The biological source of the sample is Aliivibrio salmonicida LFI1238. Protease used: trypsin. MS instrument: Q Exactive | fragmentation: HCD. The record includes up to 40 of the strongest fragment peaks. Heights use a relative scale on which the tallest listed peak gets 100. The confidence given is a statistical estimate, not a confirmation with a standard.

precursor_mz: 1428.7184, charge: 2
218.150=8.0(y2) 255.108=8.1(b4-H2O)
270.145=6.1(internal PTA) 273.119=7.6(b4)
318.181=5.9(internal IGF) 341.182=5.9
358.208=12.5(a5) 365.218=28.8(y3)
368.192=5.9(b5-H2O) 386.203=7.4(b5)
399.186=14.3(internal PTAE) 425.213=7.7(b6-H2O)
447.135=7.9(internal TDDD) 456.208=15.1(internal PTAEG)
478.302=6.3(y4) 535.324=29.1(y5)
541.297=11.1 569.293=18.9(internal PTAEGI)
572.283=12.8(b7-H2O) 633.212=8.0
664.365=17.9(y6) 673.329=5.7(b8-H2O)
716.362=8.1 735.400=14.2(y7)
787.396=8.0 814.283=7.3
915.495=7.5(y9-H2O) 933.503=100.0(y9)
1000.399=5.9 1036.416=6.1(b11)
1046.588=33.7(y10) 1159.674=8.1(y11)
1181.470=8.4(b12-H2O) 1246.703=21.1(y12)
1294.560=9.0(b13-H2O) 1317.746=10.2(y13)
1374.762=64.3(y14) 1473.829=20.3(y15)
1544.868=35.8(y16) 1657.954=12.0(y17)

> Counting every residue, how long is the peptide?
29 amino acid residues.

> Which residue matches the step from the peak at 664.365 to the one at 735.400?
Gap: 71.035 | Match: alanine (A) | Residue mass: 71.037

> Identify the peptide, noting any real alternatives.
AGSGIGFTDDDYIAVGASILPTAEGIFAK (confident)

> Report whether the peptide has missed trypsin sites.
Missed cleavages: none.

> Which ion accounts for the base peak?
The signal at m/z 933.503 corresponds to y9, namely the last 9 residues (PTAEGIFAK), charge 1+.